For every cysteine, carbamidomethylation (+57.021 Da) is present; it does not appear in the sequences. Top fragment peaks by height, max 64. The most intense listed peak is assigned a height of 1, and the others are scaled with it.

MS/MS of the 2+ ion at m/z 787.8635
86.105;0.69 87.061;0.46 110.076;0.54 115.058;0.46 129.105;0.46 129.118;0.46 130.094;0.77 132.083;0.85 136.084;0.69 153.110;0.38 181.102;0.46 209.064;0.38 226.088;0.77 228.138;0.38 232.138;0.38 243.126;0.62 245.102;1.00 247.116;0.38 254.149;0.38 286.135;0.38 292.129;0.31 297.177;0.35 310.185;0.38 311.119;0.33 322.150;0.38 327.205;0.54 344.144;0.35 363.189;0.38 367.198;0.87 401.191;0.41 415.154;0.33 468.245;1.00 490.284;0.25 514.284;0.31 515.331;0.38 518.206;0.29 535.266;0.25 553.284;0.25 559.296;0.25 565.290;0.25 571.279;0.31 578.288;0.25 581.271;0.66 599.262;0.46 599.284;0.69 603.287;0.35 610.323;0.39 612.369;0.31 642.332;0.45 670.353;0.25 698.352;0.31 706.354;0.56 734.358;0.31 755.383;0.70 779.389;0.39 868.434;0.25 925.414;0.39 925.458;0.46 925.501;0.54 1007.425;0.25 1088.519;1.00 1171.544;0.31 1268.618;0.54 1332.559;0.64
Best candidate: NQPM[+15.9949]YGLGVMTGYK
Confidence: confident
Mods: oxidation on M4
Error: -9.2 ppm
Backbone bonds with an ion: 9 of 13
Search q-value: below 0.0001
Precursor neutral mass: 1573.712 Da
Residues the ladder does not order: N1-M4, Y13-K14
Peaks accounted for: 129.105 = y(1)-H2O, 226.088 = b(2)-NH3, 228.138 = int GLG, 310.185 = y(2), 322.150 = b(3)-H2O, 327.205 = int GLGV, 367.198 = y(3), 468.245 = y(4), 581.271 = y(5)-H2O, 599.284 = y(5), 698.352 = y(6), 755.383 = y(7), 868.434 = y(8), 925.501 = y(9), 1088.519 = y(10), 1268.618 = y(12)-CH4SO

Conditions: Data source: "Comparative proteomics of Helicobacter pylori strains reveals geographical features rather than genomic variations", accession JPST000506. The sample: organism: Helicobacter pylori. The proteins had been digested by trypsin.